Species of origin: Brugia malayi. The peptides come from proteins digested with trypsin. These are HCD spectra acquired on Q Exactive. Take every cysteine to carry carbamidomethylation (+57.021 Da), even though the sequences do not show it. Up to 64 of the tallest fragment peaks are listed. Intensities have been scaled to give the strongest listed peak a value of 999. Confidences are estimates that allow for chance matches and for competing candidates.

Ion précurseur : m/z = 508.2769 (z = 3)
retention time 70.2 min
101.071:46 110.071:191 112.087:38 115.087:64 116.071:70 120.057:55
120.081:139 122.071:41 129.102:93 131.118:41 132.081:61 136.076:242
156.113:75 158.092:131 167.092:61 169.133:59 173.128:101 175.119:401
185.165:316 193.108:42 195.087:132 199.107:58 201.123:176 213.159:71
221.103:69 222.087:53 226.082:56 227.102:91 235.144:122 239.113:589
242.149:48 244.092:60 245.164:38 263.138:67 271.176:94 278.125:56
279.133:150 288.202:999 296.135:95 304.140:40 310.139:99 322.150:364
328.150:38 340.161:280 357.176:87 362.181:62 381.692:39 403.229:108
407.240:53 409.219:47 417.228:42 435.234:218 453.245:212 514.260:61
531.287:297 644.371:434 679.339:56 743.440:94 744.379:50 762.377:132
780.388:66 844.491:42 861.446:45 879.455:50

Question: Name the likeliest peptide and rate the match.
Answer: THTIPETVLQDIR 99%

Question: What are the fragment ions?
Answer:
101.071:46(immonium Q) 110.071:191(immonium H) 112.087:38(immonium R-NH3) 115.087:64(none) 116.071:70(none) 120.057:55(none)
120.081:139(none) 122.071:41(none) 129.102:93(none) 131.118:41(none) 132.081:61(none) 136.076:242(none)
156.113:75(none) 158.092:131(y1-NH3) 167.092:61(none) 169.133:59(none) 173.128:101(int(TV-CO)) 175.119:401(y1)
185.165:316(int(VL-CO)) 193.108:42(none) 195.087:132(none) 199.107:58(int(PE-CO)) 201.123:176(int(TV)) 213.159:71(int(VL))
221.103:69(b2-H2O) 222.087:53(none) 226.082:56(none) 227.102:91(int(PE)) 235.144:122(none) 239.113:589(b2)
242.149:48(int(LQ)) 244.092:60(int(QD)) 245.164:38(none) 263.138:67(none) 271.176:94(y2-NH3) 278.125:56(none)
279.133:150(none) 288.202:999(y2) 296.135:95(none) 304.140:40(none) 310.139:99(int(PET-H2O)) 322.150:364(b3-H2O)
328.150:38(int(PET)) 340.161:280(b3) 357.176:87(int(LQD)) 362.181:62(none) 381.692:39(b7-H2O(2+)) 403.229:108(y3)
407.240:53(none) 409.219:47(none) 417.228:42(none) 435.234:218(b4-H2O) 453.245:212(b4) 514.260:61(y4-NH3)
531.287:297(y4) 644.371:434(y5) 679.339:56(b6) 743.440:94(y6) 744.379:50(none) 762.377:132(b7-H2O)
780.388:66(b7) 844.491:42(y7) 861.446:45(b8-H2O) 879.455:50(b8)

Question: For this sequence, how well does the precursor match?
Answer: Theoretical m/z 508.2790; mass error -4.1 ppm.

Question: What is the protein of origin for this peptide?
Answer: Bm10378 (bma-exc-4, A0A0J9XYJ1), residues 272 to 284 (not unique: other genes encoding it, 1).

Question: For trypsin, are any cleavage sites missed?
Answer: No.